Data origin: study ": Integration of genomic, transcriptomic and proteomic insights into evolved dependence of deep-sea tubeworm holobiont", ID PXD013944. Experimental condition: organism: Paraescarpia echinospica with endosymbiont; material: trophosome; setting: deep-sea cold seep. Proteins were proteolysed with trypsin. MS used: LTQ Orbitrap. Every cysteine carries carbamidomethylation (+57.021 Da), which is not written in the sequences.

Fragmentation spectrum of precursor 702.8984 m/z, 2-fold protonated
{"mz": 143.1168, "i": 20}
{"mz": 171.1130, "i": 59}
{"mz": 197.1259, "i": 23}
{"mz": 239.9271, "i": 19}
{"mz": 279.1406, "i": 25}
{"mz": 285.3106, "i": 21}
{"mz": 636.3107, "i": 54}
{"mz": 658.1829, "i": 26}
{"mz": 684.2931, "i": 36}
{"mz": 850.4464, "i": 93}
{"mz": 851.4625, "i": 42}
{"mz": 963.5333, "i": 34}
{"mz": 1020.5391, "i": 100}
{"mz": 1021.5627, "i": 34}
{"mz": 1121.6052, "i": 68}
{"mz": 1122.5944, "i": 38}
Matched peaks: {"636.3107": "y5", "850.4464": "y7 +TI", "963.5333": "y8 +L", "1020.5391": "y9 +G", "1121.6052": "y10 +T", "171.1130": "b2 +VA", "143.1168": "a2"}
Proposed peptide: VALTGLTIAENFR
Probability: 0.99
Molecular formula: C63H105N17O19
Calculated mass: 1403.7773 Da
Mass error: +3.5 ppm
Share of listed intensity explained: 62%
Backbone bonds with an ion: 6 of 12
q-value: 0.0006
Observed mass: 1403.782 Da
Order not fixed by the main ion series: V1-A2, T7-I8, A9-R13